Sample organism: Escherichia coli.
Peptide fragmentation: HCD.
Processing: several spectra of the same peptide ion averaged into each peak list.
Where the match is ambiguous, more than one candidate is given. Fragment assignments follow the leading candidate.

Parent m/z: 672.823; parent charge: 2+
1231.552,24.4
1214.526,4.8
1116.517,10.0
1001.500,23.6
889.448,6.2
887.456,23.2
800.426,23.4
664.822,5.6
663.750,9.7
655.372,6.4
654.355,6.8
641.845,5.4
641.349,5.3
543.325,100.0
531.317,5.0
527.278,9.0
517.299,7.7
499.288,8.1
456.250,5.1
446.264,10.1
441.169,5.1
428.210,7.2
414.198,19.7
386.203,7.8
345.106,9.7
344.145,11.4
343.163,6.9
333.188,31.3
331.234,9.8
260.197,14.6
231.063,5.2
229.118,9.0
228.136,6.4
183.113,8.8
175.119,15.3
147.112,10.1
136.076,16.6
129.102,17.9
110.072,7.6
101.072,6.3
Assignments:
* 175.119 = y1
* 333.188 = y3
* 543.325 = y5
* 800.426 = y7
* 887.456 = y8
* 1001.500 = y9
* 1116.517 = y10
* 1231.552 = y11
* 229.118 = b2
* 344.145 = b3
* 654.355 = y6-17
* 1214.526 = y11-17
* 231.063 = N[Deamidated]N[Deamidated] internal
* 345.106 = N[Deamidated]N[Deamidated]N internal
* 101.072 = imm. Q
Possible identities:
#1 LN[Deamidated]N[Deamidated]NSEQPIGTR, 95%
Modifications: deamidation on N2 and deamidation on N3
Bond coverage: 8 of 11
From protein: Large ribosomal subunit protein uL14 (rplN, P0ADY3)
Location: 87-98
Order not fixed by the main ion series: E6-Q7, P8-I9, G10-T11